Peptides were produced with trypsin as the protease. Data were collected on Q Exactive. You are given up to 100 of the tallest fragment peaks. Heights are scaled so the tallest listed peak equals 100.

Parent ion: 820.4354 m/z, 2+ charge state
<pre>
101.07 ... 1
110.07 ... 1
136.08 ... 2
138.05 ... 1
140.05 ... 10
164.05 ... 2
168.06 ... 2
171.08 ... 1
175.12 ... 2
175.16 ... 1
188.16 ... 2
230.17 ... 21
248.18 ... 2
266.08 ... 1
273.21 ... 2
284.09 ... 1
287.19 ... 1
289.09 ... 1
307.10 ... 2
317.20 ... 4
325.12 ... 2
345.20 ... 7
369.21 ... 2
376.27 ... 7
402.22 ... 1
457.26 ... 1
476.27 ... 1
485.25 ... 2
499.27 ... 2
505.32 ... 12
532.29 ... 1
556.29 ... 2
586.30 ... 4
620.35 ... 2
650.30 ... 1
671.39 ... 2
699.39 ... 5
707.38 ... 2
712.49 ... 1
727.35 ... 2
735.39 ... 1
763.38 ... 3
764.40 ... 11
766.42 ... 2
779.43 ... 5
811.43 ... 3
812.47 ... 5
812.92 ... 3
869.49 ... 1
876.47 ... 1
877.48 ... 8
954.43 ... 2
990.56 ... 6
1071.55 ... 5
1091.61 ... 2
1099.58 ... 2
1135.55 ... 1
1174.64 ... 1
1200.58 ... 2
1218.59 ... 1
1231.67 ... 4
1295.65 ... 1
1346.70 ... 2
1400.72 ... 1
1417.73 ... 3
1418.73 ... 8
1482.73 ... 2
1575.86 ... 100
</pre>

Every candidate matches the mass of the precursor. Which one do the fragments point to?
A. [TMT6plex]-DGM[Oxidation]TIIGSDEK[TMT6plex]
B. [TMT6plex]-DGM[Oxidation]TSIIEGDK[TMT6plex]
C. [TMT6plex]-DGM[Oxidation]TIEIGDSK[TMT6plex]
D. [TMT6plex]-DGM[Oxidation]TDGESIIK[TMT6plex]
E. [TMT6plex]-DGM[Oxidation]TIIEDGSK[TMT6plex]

Answer: A
Counting the matched b and y ions gives 14 for A, 7 for B, 9 for C, 7 for D and 11 for E.

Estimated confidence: 99%
Peak identities: y1 376.27, y2 505.32, y3 620.35, y4 707.38, y5 764.40, y6 877.48, y7 990.56, y8 1091.61, b1 345.20, b2 402.22, b4 650.30, b5 763.38, b6 876.47, b9 1135.55, y10-CH4SO 1231.67, b3-CH4SO 485.25, b4-CH4SO 586.30, b5-CH4SO 699.39, b6-CH4SO 812.47, b7-CH4SO 869.49, b9-CH4SO 1071.55, b10-CH4SO 1200.58, a1 317.20, a5 735.39, prec-H2O 2+ 811.43, cleaved tag 230.17